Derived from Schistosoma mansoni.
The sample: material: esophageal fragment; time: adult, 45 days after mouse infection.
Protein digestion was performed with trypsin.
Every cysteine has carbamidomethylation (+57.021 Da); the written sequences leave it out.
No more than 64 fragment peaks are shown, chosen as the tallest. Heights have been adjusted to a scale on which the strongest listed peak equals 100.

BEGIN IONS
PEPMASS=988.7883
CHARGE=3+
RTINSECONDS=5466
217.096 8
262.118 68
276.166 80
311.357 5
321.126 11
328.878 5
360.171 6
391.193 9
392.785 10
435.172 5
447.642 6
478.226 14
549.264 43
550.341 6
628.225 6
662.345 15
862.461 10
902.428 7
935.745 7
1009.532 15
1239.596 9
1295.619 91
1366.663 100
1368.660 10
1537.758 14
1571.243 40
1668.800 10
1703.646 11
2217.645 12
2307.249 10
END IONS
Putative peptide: (+42.01)-MFNPYSSNGGTVMGIAGNDFSLIASDTR, 0.90
Modified residues: acetylation on the N-terminus
Chemical formula: C127H194N34O44S2
Monoisotopic mass: 2963.3430 Da
Precursor mass error: +0.0 ppm
Intensity explained: 72%
Backbone bonds with an ion: 11 of 27
Source protein: Proteasome subunit beta (G4VAQ6)
Residues: 1-28
Neutral mass: 2963.343 Da
Stretches of unproven order: M1-F2, P4-I15, G17-D19, S21-L22, T27-R28
Annotated peaks:
internal FN	262.118
y2	276.166
b2	321.126
y3	391.193
b3	435.172
y4	478.226
y5	549.264
y6	662.345
y8	862.461
y9	1009.532
y12	1295.619
y13	1366.663